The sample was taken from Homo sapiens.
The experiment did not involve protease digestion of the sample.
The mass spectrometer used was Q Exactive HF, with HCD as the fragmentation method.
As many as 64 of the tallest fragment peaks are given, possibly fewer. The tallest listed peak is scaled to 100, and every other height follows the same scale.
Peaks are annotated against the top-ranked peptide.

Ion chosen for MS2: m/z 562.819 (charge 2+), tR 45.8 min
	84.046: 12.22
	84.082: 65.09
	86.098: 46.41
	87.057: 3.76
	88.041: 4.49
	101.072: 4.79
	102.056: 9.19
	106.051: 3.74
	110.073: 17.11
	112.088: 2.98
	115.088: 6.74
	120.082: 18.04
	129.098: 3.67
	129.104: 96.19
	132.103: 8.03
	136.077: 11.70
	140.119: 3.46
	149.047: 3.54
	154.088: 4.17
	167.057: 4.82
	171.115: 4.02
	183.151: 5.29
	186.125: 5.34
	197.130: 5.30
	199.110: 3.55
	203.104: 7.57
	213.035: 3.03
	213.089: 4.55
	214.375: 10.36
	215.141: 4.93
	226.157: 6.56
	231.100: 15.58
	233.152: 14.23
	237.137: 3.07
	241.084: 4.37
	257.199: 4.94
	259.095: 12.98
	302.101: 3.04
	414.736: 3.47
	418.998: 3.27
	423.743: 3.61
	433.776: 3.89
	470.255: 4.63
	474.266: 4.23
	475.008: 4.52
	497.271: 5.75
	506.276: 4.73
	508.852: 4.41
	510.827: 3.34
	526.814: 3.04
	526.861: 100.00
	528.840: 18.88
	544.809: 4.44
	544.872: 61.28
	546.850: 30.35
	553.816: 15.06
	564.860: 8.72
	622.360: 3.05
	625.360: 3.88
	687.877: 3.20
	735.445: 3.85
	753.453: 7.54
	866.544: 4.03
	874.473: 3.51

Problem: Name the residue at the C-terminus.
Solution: Leucine or isoleucine, L/I.

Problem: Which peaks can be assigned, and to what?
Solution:
  132.103 y1
  233.152 y2
  625.360 y5
  753.453 y6
  866.544 y7
  433.776 y7²⁺
  259.095 b2
  215.141 y2-H2O
  735.445 y6-H2O
  241.084 b2-H2O
  874.473 b7-H2O
  102.056 a1
  231.100 a2
  553.816 precursor-H2O²⁺
  84.046 Imm-E-H2O
  84.082 Imm-K-NH3
  86.098 Imm-L/I
  136.077 Imm-Y

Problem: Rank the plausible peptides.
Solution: EEIKKYTTL (confidence 99%)

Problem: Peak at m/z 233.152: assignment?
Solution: That peak, m/z 233.152, is y2: the last 2 residues (TL), charge 1+.